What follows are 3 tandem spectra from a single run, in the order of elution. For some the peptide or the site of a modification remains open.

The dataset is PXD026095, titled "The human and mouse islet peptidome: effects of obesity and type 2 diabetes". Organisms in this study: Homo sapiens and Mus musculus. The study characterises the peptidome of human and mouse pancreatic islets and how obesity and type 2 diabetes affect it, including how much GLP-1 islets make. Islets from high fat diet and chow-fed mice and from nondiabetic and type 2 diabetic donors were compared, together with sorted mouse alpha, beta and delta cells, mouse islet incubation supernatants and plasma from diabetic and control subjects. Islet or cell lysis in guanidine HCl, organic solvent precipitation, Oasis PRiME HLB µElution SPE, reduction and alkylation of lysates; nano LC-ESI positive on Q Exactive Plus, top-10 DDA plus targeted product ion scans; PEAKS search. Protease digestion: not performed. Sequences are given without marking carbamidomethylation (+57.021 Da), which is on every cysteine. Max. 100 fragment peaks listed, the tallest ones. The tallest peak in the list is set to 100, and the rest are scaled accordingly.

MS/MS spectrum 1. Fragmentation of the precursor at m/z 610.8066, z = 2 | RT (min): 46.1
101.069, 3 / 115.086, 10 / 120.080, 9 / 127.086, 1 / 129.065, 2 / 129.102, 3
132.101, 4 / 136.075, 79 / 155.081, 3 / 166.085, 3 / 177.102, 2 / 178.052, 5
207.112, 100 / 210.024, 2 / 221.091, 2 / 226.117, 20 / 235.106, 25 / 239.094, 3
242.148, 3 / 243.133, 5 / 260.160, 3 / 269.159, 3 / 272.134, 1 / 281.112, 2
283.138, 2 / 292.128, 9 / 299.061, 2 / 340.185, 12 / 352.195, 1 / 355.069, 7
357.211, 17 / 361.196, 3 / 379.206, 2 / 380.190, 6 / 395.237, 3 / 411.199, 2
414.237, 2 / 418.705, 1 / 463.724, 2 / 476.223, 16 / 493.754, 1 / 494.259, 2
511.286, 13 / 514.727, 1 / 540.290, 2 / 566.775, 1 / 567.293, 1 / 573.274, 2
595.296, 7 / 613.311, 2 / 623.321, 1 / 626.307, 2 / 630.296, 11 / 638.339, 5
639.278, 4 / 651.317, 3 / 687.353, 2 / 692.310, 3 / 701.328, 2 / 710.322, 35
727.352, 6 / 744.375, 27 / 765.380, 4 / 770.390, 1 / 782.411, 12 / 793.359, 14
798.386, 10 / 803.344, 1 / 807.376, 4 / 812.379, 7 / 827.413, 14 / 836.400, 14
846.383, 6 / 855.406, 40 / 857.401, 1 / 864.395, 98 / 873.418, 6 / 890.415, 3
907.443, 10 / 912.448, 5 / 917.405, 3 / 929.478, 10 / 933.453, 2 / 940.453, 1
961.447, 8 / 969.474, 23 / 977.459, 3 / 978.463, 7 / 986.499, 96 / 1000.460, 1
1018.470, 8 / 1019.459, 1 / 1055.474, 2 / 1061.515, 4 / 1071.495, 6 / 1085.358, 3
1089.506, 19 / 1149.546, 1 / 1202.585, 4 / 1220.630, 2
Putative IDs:
1. AYGFRDPGPQL (prob. 0.99)
Error: +0.1 ppm
Explained intensity: 72%
Residues whose order the peaks leave open: A1-Y2
Fragment annotation: immonium Q at 101.07; immonium F at 120.08; internal PG-CO at 127.09; y1 at 132.10; immonium Y at 136.08; internal PG at 155.08; a2 at 207.11; internal YG at 221.09; internal PQ at 226.12; b2 at 235.11; y2-H2O at 242.15; y2-NH3 at 243.13; y2 at 260.16; internal RD at 272.13; internal GPQ at 283.14; b3 at 292.13; y3-NH3 at 340.19; y3 at 357.21; internal GFR at 361.20; internal PGPQ at 380.19; y4 at 414.24; internal GFRD at 476.22; y9(2+) at 493.75; y5-NH3 at 494.26; y5 at 511.29; y10-NH3(2+) at 566.78; b5 at 595.30; y6 at 626.31; b6-H2O at 692.31; b6 at 710.32; y7-NH3 at 765.38; y7 at 782.41; b7 at 807.38; a8 at 836.40; b8-H2O at 846.38; b8 at 864.40; y8-NH3 at 912.45; y8 at 929.48; a9 at 933.45; b9 at 961.45; y9-NH3 at 969.47; y9 at 986.50; a10 at 1061.52; b10-H2O at 1071.50; b10 at 1089.51

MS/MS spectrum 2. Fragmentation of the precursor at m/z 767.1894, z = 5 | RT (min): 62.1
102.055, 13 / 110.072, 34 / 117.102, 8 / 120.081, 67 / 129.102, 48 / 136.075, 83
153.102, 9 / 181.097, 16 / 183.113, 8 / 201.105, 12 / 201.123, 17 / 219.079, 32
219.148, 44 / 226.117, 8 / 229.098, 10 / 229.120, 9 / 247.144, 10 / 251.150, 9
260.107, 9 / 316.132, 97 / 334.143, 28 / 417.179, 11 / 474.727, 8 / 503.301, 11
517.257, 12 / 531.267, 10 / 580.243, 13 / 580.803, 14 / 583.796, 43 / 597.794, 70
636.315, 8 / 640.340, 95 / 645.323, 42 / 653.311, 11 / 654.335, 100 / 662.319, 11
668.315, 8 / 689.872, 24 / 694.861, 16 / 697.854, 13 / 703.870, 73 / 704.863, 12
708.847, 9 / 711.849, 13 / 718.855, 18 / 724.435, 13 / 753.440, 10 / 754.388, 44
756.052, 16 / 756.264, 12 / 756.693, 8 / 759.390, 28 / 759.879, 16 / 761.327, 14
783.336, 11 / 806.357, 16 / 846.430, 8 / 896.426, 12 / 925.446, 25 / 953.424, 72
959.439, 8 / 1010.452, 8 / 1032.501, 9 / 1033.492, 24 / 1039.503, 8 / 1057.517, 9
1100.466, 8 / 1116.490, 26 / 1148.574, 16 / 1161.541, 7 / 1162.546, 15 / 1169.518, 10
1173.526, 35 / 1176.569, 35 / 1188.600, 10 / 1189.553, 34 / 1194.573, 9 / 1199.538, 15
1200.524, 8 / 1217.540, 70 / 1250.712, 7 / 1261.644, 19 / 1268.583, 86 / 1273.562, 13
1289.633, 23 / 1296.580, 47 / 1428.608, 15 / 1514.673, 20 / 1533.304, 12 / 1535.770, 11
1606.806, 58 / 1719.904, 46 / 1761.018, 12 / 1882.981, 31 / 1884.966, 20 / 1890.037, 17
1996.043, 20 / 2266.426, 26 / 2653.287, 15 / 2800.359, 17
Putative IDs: none found

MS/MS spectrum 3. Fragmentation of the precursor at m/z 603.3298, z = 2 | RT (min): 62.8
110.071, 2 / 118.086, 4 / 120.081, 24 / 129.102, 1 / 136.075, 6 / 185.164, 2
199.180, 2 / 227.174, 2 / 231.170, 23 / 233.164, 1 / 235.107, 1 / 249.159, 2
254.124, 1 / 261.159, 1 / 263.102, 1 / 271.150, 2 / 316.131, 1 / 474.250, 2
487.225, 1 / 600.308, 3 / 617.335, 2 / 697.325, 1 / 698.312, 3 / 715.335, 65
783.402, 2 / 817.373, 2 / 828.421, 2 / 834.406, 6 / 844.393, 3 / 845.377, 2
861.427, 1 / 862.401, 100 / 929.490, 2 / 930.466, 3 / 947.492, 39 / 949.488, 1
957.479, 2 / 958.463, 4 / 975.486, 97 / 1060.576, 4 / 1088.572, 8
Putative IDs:
1. NRESLDFLLV (prob. 0.98)
Error: -0.1 ppm
Explained intensity: 93%
Residues whose order the peaks leave open: N1-R2, E3-S4
Fragment annotation: y1 at 118.09; immonium F at 120.08; internal LL-CO at 199.18; internal LL at 227.17; y2 at 231.17; internal FL-CO at 233.16; internal DF-CO at 235.11; b2-NH3 at 254.12; internal FL at 261.16; internal DF at 263.10; b2 at 271.15; b4 at 487.23; b5 at 600.31; b6-H2O at 697.33; b6-NH3 at 698.31; b6 at 715.34; a7 at 834.41; b7-H2O at 844.39; b7-NH3 at 845.38; b7 at 862.40; a8 at 947.49; b8-H2O at 957.48; b8-NH3 at 958.46; b8 at 975.49; a9 at 1060.58; b9 at 1088.57